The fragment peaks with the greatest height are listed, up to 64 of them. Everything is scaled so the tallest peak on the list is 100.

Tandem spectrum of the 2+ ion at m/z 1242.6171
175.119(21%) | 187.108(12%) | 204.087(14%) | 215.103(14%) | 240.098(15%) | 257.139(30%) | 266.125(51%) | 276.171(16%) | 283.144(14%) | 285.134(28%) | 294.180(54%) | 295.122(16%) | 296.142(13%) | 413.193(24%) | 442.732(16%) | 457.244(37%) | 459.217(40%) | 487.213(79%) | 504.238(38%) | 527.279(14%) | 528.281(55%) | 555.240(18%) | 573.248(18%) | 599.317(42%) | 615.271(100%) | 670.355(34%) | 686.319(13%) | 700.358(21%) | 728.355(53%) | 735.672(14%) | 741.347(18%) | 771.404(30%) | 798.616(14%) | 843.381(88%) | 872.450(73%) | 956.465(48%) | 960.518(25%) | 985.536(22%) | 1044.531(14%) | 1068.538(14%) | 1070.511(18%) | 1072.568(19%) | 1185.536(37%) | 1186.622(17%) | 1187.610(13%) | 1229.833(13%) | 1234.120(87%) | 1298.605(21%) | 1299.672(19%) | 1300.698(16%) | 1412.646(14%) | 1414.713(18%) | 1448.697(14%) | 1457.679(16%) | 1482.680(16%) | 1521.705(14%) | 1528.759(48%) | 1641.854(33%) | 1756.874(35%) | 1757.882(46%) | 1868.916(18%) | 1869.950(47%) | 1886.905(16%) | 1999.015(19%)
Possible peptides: {"AMFHQLDINDLNSITTAAAYFK": "99%"}
Chemical formula: C112H170N28O34S
Calculated monoisotopic mass: 2483.2155 Da
Mass error: +1.7 ppm
Share of listed intensity explained: 70%
Backbone bonds with an ion: 17 of 21
Protein match: carbonyl reductase (NADPH) (cbr1, A0A1L2DSA5)
Protein positions: 55-76
Species: Dicentrarchus labrax
Order not fixed by the main ion series: A1-H4, F21-K22
Identified fragments: 257.139 int(FH-CO), 266.125 int(HQ), 276.171 y2-H2O, 285.134 int(FH), 294.180 y2, 413.193 int(FHQ), 457.244 y3, 459.217 a4, 487.213 b4, 528.281 y4, 599.317 y5, 615.271 b5, 670.355 y6, 700.358 a6, 728.355 b6, 741.347 b13-H2O(2+), 771.404 y7, 843.381 b7, 872.450 y8, 956.465 b8, 985.536 y9, 1070.511 b9, 1072.568 y10, 1185.536 b10, 1186.622 y11, 1298.605 b11, 1412.646 b12, 1414.713 y13, 1482.680 b13-NH3, 1528.759 y14, 1641.854 y15, 1756.874 y16, 1757.882 y16 M+1, 1869.950 y17

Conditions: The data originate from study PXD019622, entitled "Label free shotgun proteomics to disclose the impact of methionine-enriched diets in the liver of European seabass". Sample origin: Dicentrarchus labrax. Recorded for this sample: material: liver; time: 85 days of feeding. Proteins were cut into peptides with trypsin. The experiment used Q Exactive as its mass spectrometer.